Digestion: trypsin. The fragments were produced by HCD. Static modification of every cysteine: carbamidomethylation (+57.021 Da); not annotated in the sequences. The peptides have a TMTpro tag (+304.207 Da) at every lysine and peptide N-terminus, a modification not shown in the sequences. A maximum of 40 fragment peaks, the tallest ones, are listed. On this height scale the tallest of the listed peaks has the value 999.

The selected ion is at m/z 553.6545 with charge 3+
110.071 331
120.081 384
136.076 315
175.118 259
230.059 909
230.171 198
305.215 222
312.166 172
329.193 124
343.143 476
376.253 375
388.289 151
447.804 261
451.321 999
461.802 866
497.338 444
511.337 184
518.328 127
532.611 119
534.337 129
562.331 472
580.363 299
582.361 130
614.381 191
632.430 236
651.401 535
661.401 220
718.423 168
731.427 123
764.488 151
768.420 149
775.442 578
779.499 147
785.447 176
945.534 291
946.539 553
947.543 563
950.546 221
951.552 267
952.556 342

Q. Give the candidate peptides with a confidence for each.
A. AWVGGVGNYK [high]

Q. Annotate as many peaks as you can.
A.
ion	m/z
Y immonium	136.076
tag ion	305.215
b1	376.253
y1	451.321
a2	534.337
b2	562.331
y2	614.381
b3	661.401
b4	718.423
y4-17	768.420
b5	775.442
y4	785.447